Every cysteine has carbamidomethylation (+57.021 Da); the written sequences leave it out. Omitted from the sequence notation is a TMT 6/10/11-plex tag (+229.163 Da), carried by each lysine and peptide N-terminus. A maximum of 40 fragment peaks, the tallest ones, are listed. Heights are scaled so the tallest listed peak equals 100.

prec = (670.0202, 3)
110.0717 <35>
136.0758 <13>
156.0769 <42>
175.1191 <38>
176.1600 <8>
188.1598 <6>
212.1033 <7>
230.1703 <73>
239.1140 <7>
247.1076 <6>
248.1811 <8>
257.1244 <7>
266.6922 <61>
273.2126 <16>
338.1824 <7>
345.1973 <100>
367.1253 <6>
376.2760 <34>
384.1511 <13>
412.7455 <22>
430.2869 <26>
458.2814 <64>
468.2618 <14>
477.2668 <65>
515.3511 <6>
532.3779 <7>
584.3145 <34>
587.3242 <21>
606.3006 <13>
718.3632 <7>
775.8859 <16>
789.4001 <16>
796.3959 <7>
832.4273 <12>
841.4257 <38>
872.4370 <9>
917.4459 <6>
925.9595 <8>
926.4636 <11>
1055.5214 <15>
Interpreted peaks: immonium Y = 136.0758, y1 = 175.1191, internal-PN = 212.1033, cleaved tag = 230.1703, y2++ = 266.6922, b1 = 345.1973, internal-PNGD = 384.1511, y4++ = 412.7455, a2 = 430.2869, b2 = 458.2814, y5-H2O++ = 468.2618, y5++ = 477.2668, y2-NH3 = 515.3511, y2 = 532.3779, y7++ = 584.3145, y11++ = 775.8859, y12++ = 832.4273, b6 = 841.4257, b8 = 1055.5214
Leading candidate: DLPNGDVDEYEKR
Match confidence: secure, 99%
Competing matches: nothing close
Mods: only the fixed ones
Calculated mass: 2007.0315 Da
Precursor mass error: +3.6 ppm
Backbone bonds with an ion: 7 of 12
Protein match: ATP-dependent RNA helicase DDX50 (Ddx50, Q99MJ9)
Order not shown by the fragments: P3-D6, V7-D8, Y10-E11

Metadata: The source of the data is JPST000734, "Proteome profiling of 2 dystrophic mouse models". The sample originates from Mus musculus. Sample details: strain: C57BL/6 background; material: tibialis anterior muscle; health: mixed: healthy and Duchenne muscular dystrophy models; multiplexed genotypes: wild type, mdx, mdx52 (3 mice each); fraction: IEF fraction 23. For digestion, trypsin was used. Fragmentation: HCD; instrument: Q Exactive.